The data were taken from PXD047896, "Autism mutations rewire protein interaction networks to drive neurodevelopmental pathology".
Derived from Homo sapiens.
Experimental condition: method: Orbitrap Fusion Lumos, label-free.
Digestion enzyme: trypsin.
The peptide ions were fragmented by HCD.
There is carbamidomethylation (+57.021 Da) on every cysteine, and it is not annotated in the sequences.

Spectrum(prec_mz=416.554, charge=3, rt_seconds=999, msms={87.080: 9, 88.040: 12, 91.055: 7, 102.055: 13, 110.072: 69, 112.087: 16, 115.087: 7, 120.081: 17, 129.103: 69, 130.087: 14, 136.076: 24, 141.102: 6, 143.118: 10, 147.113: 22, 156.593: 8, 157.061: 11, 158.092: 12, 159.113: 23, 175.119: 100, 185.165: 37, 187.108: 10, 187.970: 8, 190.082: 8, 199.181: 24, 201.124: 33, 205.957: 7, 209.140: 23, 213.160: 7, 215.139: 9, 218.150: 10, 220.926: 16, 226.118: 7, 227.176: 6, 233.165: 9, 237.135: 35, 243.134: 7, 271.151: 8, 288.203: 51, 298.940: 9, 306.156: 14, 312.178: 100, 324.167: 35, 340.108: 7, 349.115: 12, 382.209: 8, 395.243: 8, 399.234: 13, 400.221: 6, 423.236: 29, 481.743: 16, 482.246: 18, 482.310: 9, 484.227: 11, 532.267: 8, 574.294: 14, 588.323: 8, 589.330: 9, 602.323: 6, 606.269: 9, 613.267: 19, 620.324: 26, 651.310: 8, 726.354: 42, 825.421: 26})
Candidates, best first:
  VSVHVIEGDHR (confidence 99%)
PTMs: none
Theoretical neutral mass: 1246.6418 Da
Share of listed intensity explained: 47%
Backbone bonds with an ion: 8 of 10
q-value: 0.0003
From protein: Fatty acid synthase (FASN, P49327)
Location: 2472-2482
Taxon: Homo sapiens
Measured neutral mass: 1246.640 Da
What each peak is: Imm-D = 88.04, Imm-E = 102.06, Imm-H = 110.07, Imm-R-NH3 = 112.09, y2++ = 156.59, y1-NH3 = 158.09, a2 = 159.11, y1 = 175.12, b2 = 187.11, int SVH-H2O = 306.16, y2 = 312.18, int SVH = 324.17, a4 = 395.24, b4 = 423.24, y8++ = 481.74, y8++ isotope = 482.25, y4 = 484.23, y5 = 613.27, y6 = 726.35, y7 = 825.42